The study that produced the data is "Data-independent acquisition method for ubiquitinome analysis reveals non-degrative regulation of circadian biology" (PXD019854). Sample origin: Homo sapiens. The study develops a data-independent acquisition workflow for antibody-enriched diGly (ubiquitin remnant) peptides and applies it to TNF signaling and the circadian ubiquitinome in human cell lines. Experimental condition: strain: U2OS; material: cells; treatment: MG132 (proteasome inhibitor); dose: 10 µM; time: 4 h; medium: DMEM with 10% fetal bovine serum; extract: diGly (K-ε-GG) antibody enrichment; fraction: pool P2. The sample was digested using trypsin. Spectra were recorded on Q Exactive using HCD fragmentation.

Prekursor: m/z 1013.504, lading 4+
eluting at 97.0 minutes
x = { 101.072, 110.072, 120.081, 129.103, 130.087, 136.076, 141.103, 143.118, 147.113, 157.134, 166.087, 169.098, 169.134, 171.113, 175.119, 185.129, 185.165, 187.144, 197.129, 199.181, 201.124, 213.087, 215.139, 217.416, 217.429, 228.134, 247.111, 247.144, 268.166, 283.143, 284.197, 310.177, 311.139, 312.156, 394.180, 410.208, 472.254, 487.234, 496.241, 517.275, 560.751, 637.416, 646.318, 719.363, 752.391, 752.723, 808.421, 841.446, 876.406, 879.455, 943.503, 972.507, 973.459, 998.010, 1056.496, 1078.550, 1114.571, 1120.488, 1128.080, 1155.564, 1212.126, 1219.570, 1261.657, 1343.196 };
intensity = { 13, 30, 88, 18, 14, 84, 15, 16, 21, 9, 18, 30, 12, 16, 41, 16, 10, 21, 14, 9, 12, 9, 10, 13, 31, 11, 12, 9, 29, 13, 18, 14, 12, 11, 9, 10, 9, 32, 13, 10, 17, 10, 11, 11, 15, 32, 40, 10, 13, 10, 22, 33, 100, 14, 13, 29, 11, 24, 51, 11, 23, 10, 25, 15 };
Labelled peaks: y1 (175.12) | y4 (517.28) | y5 (646.32) | y7 (876.41) | y8 (973.46) | y8(2+) (487.23) | y9 (1120.49) | y9(2+) (560.75) | y10 (1219.57) | b17(2+) (972.51) | b19(2+) (1078.55) | b19(3+) (719.36) | b20(2+) (1128.08) | b20(3+) (752.39) | b22(2+) (1212.13) | b22(3+) (808.42) | b23(2+) (1261.66) | b23(3+) (841.45) | b24(2+) (1343.20) | y9-64 (1056.50) | y10-64 (1155.56) | b8-18 (879.46) | PA-28 internal (141.10) | GI-28 internal (143.12) | PA internal (169.10) | VP-28 internal (169.13) | GI internal (171.11) | IT-28 internal (187.14) | VP internal (197.13) | DP internal (213.09) | IT internal (215.14) | NI internal (228.13) | VM(+15.99) internal (247.11) | FV internal (247.14) | VPA internal (268.17) | YF-28 internal (283.14) | YF internal (311.14) | PDV internal (312.16) | FVM(+15.99) internal (394.18) | VYF internal (410.21) | Imm-H (110.07) | Imm-F (120.08) | Imm-Y (136.08) | b20(3+)+i (752.72)
Peptide: DM(+15.99)GITLHLLLHSDRDPIPDVPAVYFVM(+15.99)PTEENIDR (fairly high)
Mods: oxidation on M2 and oxidation on M27 | Elemental formula: C179H280N46O57S2 | Measured neutral mass: 4049.987 Da